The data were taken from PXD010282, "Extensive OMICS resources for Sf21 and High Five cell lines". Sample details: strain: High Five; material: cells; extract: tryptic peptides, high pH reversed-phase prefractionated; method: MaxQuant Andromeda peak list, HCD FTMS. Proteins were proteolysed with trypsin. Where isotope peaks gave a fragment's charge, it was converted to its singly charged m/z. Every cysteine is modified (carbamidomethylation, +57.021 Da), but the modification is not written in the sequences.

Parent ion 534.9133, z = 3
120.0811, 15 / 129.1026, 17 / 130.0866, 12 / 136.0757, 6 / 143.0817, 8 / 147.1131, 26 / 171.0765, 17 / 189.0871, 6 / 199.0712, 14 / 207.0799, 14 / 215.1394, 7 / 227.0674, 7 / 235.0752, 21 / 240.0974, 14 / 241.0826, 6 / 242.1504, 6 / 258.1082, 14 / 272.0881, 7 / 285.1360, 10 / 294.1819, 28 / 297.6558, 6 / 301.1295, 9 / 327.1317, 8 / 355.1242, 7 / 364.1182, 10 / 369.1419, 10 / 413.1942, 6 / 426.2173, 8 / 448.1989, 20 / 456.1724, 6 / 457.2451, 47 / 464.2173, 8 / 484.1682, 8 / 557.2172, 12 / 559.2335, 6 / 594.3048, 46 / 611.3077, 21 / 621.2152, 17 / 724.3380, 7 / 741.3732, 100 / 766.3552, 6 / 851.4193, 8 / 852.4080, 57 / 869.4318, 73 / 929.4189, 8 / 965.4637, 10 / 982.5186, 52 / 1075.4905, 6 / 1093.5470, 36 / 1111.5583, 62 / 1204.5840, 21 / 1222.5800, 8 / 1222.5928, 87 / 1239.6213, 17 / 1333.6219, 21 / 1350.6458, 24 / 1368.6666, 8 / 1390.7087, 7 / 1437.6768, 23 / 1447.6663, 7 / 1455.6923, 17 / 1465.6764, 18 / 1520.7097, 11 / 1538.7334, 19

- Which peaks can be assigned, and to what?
  147.11 = y1, 294.18 = y2, 457.25 = y3, 594.30 = y4, 297.66 = y4(2+), 741.37 = y5, 869.43 = y6, 982.52 = y7, 1111.56 = y8, 1239.62 = y9, 1368.67 = y10, 1455.69 = y11, 235.08 = b2, 364.12 = b3, 621.22 = b5, 129.10 = y1-18, 130.09 = y1-17, 852.41 = y6-17, 1093.55 = y8-18, 1222.59 = y9-17, 611.31 = y9-18(2+), 1350.65 = y10-18, 1437.68 = y11-18, 171.08 = b2-64, 557.22 = b5-64, 207.08 = a2, 240.10 = internal-EQ-18, 242.15 = internal-LQ, 258.11 = internal-EQ, 285.14 = internal-FH, 301.13 = internal-HY, 413.19 = internal-QFH, 448.20 = internal-FHY, 120.08 = imm F, 136.08 = imm Y

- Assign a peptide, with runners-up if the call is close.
  M[+15.9949]SEQELQFHYFK [99%]

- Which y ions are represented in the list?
  y1, y2, y3, y4, y5, y6, y7, y8, y9, y10 and y11.